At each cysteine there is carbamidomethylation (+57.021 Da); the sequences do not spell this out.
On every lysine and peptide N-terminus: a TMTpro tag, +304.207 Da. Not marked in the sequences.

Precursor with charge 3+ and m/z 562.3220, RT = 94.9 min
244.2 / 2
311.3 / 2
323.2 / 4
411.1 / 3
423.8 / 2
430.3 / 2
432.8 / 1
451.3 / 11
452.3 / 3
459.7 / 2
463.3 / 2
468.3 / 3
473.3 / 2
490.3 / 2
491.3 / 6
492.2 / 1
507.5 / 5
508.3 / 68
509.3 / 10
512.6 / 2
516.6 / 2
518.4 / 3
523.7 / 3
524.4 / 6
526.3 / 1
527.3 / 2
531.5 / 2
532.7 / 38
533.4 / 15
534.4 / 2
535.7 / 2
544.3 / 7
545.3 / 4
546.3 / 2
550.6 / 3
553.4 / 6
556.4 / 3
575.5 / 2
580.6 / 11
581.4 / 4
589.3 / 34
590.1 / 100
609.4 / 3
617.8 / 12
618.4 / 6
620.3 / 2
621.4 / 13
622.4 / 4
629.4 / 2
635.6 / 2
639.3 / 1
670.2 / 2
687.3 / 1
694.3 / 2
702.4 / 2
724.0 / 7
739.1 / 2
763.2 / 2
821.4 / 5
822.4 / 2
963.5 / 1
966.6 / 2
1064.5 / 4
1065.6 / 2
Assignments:
- y1+, 451.3
- y2+, 508.3
- y3+, 621.4
- y3++, 311.3
- b5+, 821.4
- b5++, 411.1
- b6++, 468.3
- b7+, 1064.5
- b7++, 532.7
- b8++, 589.3
- b9++, 617.8
- b2-H2O+, 473.3
- b8-H2O++, 580.6
- y1+ 13C, 452.3
- y2+ 13C, 509.3
- y3+ 13C, 622.4
- b5+ 13C, 822.4
- b7+ 13C, 1065.6
Putative peptide: SVSGWNELGK (99%)
Modifications: only the fixed ones; Formula: C63[13C]14H123N15[15N]4O22; Calculated mass: 1683.9441 Da; Error: +0.0 ppm; Protein: Trinucleotide repeat-containing gene 6A protein (TNRC6A, Q8NDV7); Measured neutral mass: 1683.944 Da; Order taken from the database: S1-W5

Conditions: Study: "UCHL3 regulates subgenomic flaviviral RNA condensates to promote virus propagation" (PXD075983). The sample is from Homo sapiens. Protease: trypsin. Precursors were fragmented using CID; instrument: Q Exactive HF. Fragment m/z values are accurate only to about 0.5.